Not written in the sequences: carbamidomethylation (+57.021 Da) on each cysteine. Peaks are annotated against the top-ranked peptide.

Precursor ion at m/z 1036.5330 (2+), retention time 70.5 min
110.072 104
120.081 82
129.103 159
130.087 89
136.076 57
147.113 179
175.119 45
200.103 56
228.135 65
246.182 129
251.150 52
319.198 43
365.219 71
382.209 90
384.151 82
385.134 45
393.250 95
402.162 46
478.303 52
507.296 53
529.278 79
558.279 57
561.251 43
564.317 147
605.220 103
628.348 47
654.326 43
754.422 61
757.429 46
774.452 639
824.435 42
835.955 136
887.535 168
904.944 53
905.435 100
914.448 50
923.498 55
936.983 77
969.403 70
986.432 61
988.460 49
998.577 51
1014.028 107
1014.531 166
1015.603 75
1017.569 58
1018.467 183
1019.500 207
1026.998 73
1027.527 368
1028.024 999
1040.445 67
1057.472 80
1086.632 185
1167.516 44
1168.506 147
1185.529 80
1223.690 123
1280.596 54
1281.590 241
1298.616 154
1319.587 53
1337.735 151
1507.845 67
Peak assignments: 147.113 = y1+; 246.182 = y2+; 393.250 = y3+; 507.296 = y4+; 564.317 = y5+; 774.452 = y7+; 887.535 = y8+; 1015.603 = y9+; 1086.632 = y10+; 1223.690 = y11+; 1337.735 = y12+; 1507.845 = y14+; 754.422 = y14++; 835.955 = y15++; 936.983 = y17++; 200.103 = b2+; 402.162 = b4+; 986.432 = b9+; 1057.472 = b10+; 1185.529 = b11+; 1298.616 = b12+; 129.103 = y1-H2O+; 130.087 = y1-NH3+; 757.429 = y7-NH3+; 998.577 = y9-NH3+; 384.151 = b4-H2O+; 385.134 = b4-NH3+; 605.220 = b6-NH3+; 969.403 = b9-NH3+; 1040.445 = b10-NH3+; 1167.516 = b11-H2O+; 1168.506 = b11-NH3+; 1280.596 = b12-H2O+; 1281.590 = b12-NH3+; 904.944 = b17-H2O++; 905.435 = b17-NH3++; 1027.527 = precursor-H2O++; 1028.024 = precursor-NH3++; 228.135 = int IN; 382.209 = int PLGN; 529.278 = int PLGNF; 628.348 = int PLGNFV; 110.072 = H immonium; 120.081 = F immonium; 136.076 = Y immonium
Putative peptide: QASDYGINHAQLPLGNFVK
Confidence in the match: 99%
Modified residues: none | Chemical formula: C93H142N26O28 | Calculated mass: 2071.0487 Da | Mass error: +1.3 ppm | Bonds covered: 14 of 18 | Taxon: Homo sapiens

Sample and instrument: Sample species: Homo sapiens. The sample: material: bladder tissue; method: LC-MS/MS, Q Exactive HF. Digestion enzyme: trypsin. Fragmentation | HCD.